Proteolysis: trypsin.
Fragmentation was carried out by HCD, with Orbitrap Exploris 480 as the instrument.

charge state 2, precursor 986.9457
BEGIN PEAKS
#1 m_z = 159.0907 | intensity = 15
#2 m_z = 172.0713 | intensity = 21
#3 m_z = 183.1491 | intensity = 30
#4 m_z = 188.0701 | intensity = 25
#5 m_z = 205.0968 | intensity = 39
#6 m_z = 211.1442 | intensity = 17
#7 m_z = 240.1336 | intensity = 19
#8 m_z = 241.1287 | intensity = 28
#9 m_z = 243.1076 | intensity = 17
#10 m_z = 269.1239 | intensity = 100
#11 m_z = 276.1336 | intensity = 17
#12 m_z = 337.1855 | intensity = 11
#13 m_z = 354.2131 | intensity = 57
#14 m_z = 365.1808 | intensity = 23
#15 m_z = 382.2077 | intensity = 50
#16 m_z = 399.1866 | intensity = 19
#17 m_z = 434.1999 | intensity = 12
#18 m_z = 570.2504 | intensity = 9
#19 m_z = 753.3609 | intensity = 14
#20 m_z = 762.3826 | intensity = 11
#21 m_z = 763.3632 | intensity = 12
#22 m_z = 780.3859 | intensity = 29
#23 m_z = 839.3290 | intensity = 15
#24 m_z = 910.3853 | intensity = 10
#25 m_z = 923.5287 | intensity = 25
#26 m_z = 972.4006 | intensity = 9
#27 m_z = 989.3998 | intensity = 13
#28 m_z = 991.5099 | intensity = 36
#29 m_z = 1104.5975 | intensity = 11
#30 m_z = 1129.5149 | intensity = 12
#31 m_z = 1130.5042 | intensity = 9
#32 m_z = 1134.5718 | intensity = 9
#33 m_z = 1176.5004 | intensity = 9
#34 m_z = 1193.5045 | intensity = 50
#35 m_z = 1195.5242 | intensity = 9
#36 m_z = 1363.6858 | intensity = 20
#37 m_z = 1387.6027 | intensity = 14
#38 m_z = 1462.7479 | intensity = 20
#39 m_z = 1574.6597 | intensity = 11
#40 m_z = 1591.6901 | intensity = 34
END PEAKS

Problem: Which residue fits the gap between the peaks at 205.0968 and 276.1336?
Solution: Delta = 71.0368; match: alanine (A) (residue mass 71.0371).

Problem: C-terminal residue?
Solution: Tryptophan (W).

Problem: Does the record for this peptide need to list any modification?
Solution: Yes. Mods: oxidation on M13.

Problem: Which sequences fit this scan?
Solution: GNPLPATEPWASM[+15.9949]GNTGAW
Probability correct: 0.99

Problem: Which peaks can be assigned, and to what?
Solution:
imm W	159.0907
b2	172.0713
PL-CO internal	183.1491
y1	205.0968
PL internal	211.1442
a3	241.1287
b3	269.1239
y2	276.1336
a4	354.2131
b4-NH3	365.1808
b4	382.2077
PATE internal	399.1866
y4	434.1999
b8-H2O	762.3826
b8-NH3	763.3632
b8	780.3859
y8	839.3290
y11	1193.5045
y15-NH3	1574.6597
y15	1591.6901